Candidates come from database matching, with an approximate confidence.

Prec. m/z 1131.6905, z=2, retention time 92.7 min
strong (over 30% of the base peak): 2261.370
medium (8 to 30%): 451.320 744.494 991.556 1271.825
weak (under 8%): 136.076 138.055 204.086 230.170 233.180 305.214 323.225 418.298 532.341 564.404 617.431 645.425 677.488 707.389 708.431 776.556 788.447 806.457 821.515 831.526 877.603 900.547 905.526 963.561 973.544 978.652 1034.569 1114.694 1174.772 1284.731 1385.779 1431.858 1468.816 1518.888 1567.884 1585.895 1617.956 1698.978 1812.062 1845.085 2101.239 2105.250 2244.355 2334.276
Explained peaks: y1 at 451.320, y2 at 564.404, y3 at 677.488, y4 at 776.556, y5 at 877.603, y6 at 978.652, y8 at 1174.772, y9 at 1271.825, y10 at 1431.858, y11 at 1518.888, y12 at 1617.956, y14 at 1845.085, b1 at 418.298, b2 at 532.341, b3 at 645.425, b4 at 744.494, b5 at 831.526, b6 at 991.556, b9 at 1284.731, b10 at 1385.779, b12 at 1585.895, b13 at 1698.978, b14 at 1812.062, b6-H2O at 973.544, b11-H2O at 1468.816, b12-H2O at 1567.884, a3 at 617.431, a6 at 963.561, whole tag at 305.214
Call: [TMTpro]-LNIVSC[Carbamidomethyl]PPVTTVLIK[TMTpro] 99%
Modified residues: a TMTpro tag on the N-terminus, carbamidomethylation on C6 and a TMTpro tag on K15
Molecular formula: C91[13C]14H182N20[15N]4O27S
Calculated mass: 2261.3678 Da
Error: -0.6 ppm
Protein: Amyloid-beta A4 precursor protein-binding family A member 2 (Apba2, O35431)
Organism: Rattus norvegicus
Observed mass: 2261.366 Da
Order taken from the database: P8-V9

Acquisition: Sample from Rattus norvegicus. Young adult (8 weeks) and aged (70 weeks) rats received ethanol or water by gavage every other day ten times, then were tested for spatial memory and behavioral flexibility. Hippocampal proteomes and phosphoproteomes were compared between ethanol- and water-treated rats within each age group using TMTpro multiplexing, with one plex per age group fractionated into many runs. Conditions of this sample: material: hippocampus; time: aged (70 weeks old at start); tmt mix: ethanol gavage and water gavage rats; fraction: 22. The enzyme used for digestion was trypsin. What were the spectra measured on? Q Exactive HF.